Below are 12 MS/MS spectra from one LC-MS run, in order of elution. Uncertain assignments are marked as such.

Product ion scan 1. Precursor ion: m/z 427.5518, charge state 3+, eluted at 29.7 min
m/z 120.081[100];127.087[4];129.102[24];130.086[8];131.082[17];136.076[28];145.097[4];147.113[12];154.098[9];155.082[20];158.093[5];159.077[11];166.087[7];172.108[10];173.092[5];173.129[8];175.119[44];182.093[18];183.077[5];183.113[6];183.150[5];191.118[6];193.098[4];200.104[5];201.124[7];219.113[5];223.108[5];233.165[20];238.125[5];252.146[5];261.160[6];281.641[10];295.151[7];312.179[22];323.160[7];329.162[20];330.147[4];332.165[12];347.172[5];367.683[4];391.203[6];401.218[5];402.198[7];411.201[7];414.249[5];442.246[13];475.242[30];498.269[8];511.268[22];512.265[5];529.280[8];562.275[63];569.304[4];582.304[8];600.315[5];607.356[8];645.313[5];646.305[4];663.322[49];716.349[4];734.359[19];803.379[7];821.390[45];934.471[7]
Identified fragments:
m/z 120.081: imm F
m/z 131.082: int SA-28
m/z 136.076: imm Y
m/z 145.097: int AT-28
m/z 155.082: int AT-18
m/z 158.093: y1-17
m/z 159.077: int SA
m/z 172.108: a2
m/z 173.092: int AT
m/z 173.129: int LS-28
m/z 175.119: y1
m/z 182.093: b2-18
m/z 183.077: b2-17
m/z 183.113: int LS-18
m/z 191.118: int AF-28
m/z 200.104: b2
m/z 201.124: int LS
m/z 219.113: int AF
m/z 233.165: int FL-28
m/z 238.125: y3^2
m/z 261.160: int FL
m/z 281.641: y4^2
m/z 295.151: y2-17
m/z 312.179: y2
m/z 323.160: y5-18^2
m/z 329.162: b3-18
m/z 330.147: b3-17
m/z 332.165: y5^2
m/z 347.172: b3
m/z 367.683: y6^2
m/z 402.198: y7-18^2
m/z 411.201: y7^2
m/z 442.246: b4-18
m/z 475.242: y3
m/z 529.280: b5-18
m/z 562.275: y4
m/z 600.315: b6-18
m/z 645.313: y5-18
m/z 663.322: y5
m/z 716.349: y6-18
m/z 734.359: y6
m/z 803.379: y7-18
m/z 821.390: y7
m/z 934.471: y8
Ranked matches:
1) QAFLSATSYHR, probability 99%
Formula: C57H85N17O17
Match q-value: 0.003
Cleavage: one end was not made by the enzyme

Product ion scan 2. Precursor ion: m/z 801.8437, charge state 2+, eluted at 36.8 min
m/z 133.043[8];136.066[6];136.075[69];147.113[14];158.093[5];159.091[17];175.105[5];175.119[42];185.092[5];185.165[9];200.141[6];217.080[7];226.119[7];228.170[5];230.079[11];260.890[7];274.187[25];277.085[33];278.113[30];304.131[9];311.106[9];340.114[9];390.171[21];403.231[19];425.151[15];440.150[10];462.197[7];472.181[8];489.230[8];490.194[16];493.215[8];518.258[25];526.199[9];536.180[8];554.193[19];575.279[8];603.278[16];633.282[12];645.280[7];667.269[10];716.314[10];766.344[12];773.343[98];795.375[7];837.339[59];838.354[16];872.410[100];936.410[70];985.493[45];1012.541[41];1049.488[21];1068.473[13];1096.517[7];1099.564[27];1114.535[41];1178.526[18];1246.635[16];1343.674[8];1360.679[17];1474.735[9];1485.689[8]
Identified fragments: nothing assigned
Ranked matches: no peptide assigned

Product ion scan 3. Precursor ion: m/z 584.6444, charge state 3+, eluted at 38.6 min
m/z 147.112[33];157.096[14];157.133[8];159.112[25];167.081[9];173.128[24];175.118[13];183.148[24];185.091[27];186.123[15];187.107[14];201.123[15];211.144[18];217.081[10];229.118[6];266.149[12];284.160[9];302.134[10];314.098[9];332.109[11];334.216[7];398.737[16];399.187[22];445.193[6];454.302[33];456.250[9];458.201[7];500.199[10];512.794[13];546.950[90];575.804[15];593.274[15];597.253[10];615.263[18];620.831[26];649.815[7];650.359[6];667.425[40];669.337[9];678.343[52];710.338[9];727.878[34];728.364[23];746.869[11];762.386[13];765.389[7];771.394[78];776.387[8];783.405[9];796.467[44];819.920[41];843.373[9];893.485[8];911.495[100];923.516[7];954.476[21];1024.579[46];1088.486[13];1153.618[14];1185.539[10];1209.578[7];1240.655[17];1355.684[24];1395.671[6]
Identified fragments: nothing assigned
Ranked matches: not identified

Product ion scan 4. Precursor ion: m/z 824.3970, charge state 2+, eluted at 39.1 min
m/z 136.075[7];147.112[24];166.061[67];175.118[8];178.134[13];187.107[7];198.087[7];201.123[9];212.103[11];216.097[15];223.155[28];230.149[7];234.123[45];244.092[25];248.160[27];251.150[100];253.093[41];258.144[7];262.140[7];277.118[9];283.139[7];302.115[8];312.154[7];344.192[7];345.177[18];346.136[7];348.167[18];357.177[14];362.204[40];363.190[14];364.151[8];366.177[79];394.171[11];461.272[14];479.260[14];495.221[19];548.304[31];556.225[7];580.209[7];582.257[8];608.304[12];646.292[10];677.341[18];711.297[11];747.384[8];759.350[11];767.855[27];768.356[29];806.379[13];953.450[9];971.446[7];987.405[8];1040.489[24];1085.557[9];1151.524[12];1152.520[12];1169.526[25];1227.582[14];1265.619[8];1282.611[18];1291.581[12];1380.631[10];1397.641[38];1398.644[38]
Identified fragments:
m/z 147.112: y1
m/z 216.097: a2
m/z 244.092: b2
m/z 262.140: y2
m/z 345.177: y3-18
m/z 357.177: b3
m/z 363.190: y3
m/z 747.384: y7
Ranked matches:
1) QDLPNAM(ox)NAAEITDK via the M+1 peak, probability 25%
2) QDLPN(deam)AMQAAEITDK via the M+2 peak, probability 20%
3) QDLPNAMQAAEITDK via the M+3 peak, probability 10%

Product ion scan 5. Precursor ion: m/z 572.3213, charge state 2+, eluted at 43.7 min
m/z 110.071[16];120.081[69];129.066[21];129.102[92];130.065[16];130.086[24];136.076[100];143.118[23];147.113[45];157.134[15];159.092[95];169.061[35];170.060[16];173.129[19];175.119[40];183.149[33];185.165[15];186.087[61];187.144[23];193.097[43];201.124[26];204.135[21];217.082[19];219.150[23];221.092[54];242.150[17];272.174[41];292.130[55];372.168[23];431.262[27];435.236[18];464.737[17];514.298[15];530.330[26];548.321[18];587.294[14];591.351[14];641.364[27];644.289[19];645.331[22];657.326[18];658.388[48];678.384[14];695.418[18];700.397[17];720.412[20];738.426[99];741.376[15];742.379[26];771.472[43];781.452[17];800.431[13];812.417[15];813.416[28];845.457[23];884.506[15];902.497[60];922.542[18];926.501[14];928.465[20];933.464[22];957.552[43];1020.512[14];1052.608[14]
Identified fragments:
m/z 129.102: y1-18
m/z 130.086: y1-17
m/z 147.113: y1
m/z 159.092: imm W
m/z 169.061: b2-17
m/z 186.087: b2
m/z 204.135: y2
m/z 372.168: b3
m/z 431.262: y4
m/z 530.330: y5
m/z 641.364: y6-17
m/z 658.388: y6
m/z 771.472: y7
m/z 957.552: y8
Ranked matches:
1) GQWIQVNLGK via the M+1 peak, probability 99%
Formula: C52H83N15O14
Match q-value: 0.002

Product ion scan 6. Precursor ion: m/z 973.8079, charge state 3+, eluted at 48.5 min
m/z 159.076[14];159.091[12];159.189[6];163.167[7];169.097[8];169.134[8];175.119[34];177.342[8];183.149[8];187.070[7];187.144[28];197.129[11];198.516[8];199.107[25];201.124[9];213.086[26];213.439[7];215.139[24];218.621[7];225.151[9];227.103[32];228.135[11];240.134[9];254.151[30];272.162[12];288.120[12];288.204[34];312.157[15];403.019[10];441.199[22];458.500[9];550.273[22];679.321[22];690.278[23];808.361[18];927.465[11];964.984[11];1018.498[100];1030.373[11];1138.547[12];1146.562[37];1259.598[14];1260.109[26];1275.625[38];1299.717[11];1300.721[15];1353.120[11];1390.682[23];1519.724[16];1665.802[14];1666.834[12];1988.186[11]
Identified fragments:
m/z 159.091: imm W
m/z 175.119: y1
m/z 201.124: b2
m/z 218.621: y3^2
m/z 240.134: b3-18
m/z 550.273: y5
m/z 679.321: y6
m/z 808.361: y7
m/z 1018.498: y9
m/z 1146.562: y10
m/z 1665.802: y14
Ranked matches:
1) ISGEPEPKVEWFKDEQPIEEGGNFR via the M+2 peak, probability 90%
Formula: C131H193N33O43

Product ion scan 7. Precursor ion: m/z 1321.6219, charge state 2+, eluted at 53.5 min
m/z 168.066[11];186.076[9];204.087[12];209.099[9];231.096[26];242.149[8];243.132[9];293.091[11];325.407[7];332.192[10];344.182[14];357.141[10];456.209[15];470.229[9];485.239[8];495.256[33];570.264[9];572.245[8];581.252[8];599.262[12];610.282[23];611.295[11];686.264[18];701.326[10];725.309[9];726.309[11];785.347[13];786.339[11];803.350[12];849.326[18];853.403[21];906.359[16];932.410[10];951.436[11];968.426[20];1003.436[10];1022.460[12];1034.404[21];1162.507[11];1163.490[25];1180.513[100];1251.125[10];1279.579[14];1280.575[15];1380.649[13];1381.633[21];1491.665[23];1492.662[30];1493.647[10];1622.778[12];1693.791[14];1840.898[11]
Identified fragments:
m/z 231.096: b2
m/z 243.132: int EL
m/z 332.192: y3
m/z 344.182: b3
m/z 456.209: int PDDK
m/z 495.256: y4
m/z 599.262: b6-18
m/z 610.282: y5
m/z 686.264: int PDDKDD
m/z 725.309: y6
m/z 726.309: y6 iso1
m/z 785.347: b7-18
m/z 803.350: b7
m/z 853.403: y7
m/z 932.410: b8-18
m/z 968.426: y8
m/z 1003.436: b9-18
m/z 1162.507: y10-18
m/z 1163.490: y10-17
m/z 1180.513: y10
m/z 1279.579: y11
m/z 1280.575: y11 iso1
Ranked matches:
1) TELESGWFAIQ(deam)VVPDDKDDYGQK via the M+1 peak, probability 70%
2) TELESGWFAIQVVPDDKDDYGQK via the M+2 peak, probability 15%
Either deamidation, or the instrument picked a heavier isotope.

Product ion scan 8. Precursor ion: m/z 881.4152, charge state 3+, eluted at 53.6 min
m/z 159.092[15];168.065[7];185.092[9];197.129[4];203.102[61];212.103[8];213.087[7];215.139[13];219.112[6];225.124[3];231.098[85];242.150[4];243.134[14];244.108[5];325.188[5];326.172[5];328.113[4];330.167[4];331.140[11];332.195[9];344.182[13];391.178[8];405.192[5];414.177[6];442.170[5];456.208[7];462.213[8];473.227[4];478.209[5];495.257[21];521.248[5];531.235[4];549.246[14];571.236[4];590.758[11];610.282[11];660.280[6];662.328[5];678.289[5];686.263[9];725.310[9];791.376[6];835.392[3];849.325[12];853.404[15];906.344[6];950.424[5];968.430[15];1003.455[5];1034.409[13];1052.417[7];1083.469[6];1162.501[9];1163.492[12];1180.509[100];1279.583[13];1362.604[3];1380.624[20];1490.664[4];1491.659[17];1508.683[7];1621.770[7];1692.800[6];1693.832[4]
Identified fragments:
m/z 159.092: imm W
m/z 197.129: int VP
m/z 203.102: a2
m/z 213.087: b2-18
m/z 215.139: int EL-28
m/z 219.112: int FA
m/z 225.124: int EL-18
m/z 231.098: b2
m/z 243.134: int EL
m/z 244.108: int GW
m/z 326.172: b3-18
m/z 328.113: int PDD
m/z 330.167: int LES
m/z 331.140: int SGW
m/z 332.195: y3
m/z 344.182: b3
m/z 391.178: int GWF
m/z 405.192: int WFA
m/z 456.208: int PDDK
m/z 462.213: int GWFA
m/z 473.227: b4
m/z 478.209: int SGWF
m/z 495.257: y4
m/z 571.236: int PDDKD
m/z 590.758: y10^2
m/z 610.282: y5
m/z 686.263: int PDDKDD
m/z 725.310: y6
m/z 835.392: y7-18
m/z 853.404: y7
m/z 950.424: b8
m/z 968.430: y8
m/z 1003.455: b9-18
m/z 1083.469: y9
m/z 1162.501: y10-18
m/z 1163.492: y10-17
m/z 1180.509: y10
m/z 1279.583: y11
m/z 1490.664: y13-17
m/z 1491.659: y13-17 iso1
Ranked matches:
1) TELESGWFAIQ(deam)VVPDDKDDYGQK via the M+1 peak, probability 80%
2) TELESGWFAIQVVPDDKDDYGQK via the M+2 peak, probability 5%
Either deamidation, or the instrument picked a heavier isotope.

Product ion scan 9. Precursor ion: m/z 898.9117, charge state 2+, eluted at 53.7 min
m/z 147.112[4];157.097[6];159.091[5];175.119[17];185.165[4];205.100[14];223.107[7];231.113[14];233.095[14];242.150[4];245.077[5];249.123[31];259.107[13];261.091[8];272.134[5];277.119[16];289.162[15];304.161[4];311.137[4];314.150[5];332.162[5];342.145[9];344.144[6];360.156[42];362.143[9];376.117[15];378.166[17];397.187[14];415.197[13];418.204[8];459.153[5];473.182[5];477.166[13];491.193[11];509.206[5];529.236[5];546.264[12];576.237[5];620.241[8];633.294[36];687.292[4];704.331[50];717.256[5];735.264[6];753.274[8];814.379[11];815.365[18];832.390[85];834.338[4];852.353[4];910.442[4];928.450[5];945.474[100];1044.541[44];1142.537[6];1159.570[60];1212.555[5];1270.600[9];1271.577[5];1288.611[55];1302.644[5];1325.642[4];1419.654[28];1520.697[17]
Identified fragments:
m/z 175.119: y1
m/z 242.150: int IQ
m/z 249.123: a2
m/z 259.107: b2-18
m/z 272.134: y2-17
m/z 277.119: b2
m/z 289.162: y2
m/z 418.204: y3
m/z 529.236: y4-17
m/z 546.264: y4
m/z 633.294: y5
m/z 704.331: y6
m/z 814.379: y7-18
m/z 815.365: y7-17
m/z 832.390: y7
m/z 928.450: y8-17
m/z 945.474: y8
m/z 1044.541: y9
m/z 1142.537: y10-17
m/z 1159.570: y10
Ranked matches:
1) EFNMDDVIQASQENR via the M+1 peak, probability 70%
2) EFN(deam)MDDVIQASQENR, probability 20%
Either deamidation, or the instrument picked a heavier isotope.

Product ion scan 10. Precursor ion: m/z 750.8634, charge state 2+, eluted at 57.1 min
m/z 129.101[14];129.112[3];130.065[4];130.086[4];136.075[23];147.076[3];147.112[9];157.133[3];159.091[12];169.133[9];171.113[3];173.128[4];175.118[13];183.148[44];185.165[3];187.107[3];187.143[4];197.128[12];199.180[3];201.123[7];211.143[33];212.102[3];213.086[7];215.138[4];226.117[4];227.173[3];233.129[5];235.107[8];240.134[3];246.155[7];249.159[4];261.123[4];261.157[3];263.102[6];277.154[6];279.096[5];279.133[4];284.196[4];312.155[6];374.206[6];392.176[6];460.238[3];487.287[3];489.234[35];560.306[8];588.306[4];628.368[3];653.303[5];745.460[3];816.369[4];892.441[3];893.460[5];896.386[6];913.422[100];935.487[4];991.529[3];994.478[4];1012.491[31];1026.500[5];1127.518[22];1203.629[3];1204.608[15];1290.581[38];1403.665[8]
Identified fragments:
m/z 129.112: imm R
m/z 136.075: imm Y
m/z 169.133: int VP-28
m/z 175.118: y1
m/z 183.148: a2
m/z 197.128: int VP
m/z 211.143: b2
m/z 233.129: int PY-28
m/z 246.155: y2
m/z 249.159: int LY-28
m/z 261.123: int PY
m/z 277.154: int LY
m/z 279.096: int YD
m/z 312.155: int DVP
m/z 374.206: b3
m/z 489.234: b4
m/z 560.306: a5
m/z 588.306: b5
m/z 653.303: y5
m/z 816.369: y6
m/z 913.422: y7
m/z 994.478: y8-18
m/z 1012.491: y8
m/z 1127.518: y9
m/z 1290.581: y10
m/z 1403.665: y11
Ranked matches:
1) PLYDVPYMFEAR, probability 99%
Formula: C71H101N15O19S
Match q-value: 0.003

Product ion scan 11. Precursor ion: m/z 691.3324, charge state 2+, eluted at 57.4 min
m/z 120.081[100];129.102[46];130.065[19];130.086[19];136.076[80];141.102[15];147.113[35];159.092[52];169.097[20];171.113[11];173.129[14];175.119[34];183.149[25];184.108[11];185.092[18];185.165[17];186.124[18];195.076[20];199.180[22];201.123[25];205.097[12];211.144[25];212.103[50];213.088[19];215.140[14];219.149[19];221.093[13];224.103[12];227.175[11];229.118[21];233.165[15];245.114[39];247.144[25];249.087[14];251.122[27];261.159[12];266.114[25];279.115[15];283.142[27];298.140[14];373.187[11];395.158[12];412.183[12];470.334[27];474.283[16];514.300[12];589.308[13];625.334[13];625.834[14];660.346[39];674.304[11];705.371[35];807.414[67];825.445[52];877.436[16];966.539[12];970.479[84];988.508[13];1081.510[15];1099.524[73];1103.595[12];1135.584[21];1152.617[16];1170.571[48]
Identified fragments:
m/z 120.081: imm F
m/z 136.076: imm Y
m/z 141.102: int PA-28
m/z 159.092: imm W
m/z 169.097: int PA
m/z 184.108: a2
m/z 195.076: b2-17
m/z 205.097: y1
m/z 212.103: b2
m/z 266.114: b3-17
m/z 283.142: b3
m/z 298.140: int PAE
m/z 395.158: b4-17
m/z 412.183: b4
m/z 474.283: y3
m/z 589.308: y4
m/z 660.346: y5
m/z 807.414: y6
m/z 970.479: y7
m/z 1081.510: y8-18
m/z 1099.524: y8
Ranked matches:
1) NPAEYFADRLW, probability 99%
Formula: C65H88N16O18
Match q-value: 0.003
Cleavage: one end was not made by the enzyme

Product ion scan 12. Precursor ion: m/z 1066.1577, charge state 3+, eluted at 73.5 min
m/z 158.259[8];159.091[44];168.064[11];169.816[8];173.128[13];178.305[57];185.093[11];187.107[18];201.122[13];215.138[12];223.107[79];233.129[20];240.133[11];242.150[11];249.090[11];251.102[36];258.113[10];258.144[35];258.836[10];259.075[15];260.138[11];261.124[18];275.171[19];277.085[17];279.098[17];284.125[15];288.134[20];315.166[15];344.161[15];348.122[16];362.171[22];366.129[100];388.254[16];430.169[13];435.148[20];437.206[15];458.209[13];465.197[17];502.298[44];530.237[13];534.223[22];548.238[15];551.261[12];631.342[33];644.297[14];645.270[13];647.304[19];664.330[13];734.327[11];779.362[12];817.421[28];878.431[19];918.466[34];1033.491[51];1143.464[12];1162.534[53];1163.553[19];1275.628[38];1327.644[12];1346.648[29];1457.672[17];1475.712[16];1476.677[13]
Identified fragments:
m/z 159.091: imm W
m/z 173.128: int SI-28
m/z 187.107: int VS
m/z 201.122: int SI
m/z 223.107: a2
m/z 233.129: int PY-28
m/z 242.150: int LQ
m/z 249.090: int TM(ox)
m/z 251.102: b2
m/z 258.144: y2-17
m/z 259.075: int M(ox)E-18
m/z 260.138: int TW-28
m/z 261.124: int PY
m/z 275.171: y2
m/z 277.085: int M(ox)E
m/z 279.098: int YN(deam)
m/z 288.134: int TW
m/z 315.166: int SIN
m/z 344.161: int PYT-18
m/z 348.122: b3-18
m/z 362.171: int PYT
m/z 366.129: b3
m/z 388.254: y3
m/z 430.169: int WEN
m/z 465.197: b4
m/z 502.298: y4
m/z 534.223: b5-18
m/z 631.342: y5
m/z 647.304: b6-18
m/z 779.362: b7
m/z 817.421: y6
m/z 918.466: y7
m/z 1033.491: y8
m/z 1162.534: y9
m/z 1275.628: y10
m/z 1346.648: y11
m/z 1475.712: y12
Ranked matches:
1) SYN(deam)VSINPYTWFTM(ox)EALEDTWENLQK, probability 95%
Formula: C145H206N32O48S
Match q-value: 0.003

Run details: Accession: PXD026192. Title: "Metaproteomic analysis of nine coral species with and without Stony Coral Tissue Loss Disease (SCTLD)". Metaproteomic survey of the coral holobiont in nine reef-building coral species sampled as apparently healthy colonies or colonies with Stony Coral Tissue Loss Disease (SCTLD), to find molecular traits of disease progression shared across species. The runs here cover six species. Experimental condition: organism: Meandrina meandrites; material: coral nubbin (tissue with skeleton). Proteins were subjected to digestion with trypsin. Acquired on Orbitrap Fusion Lumos.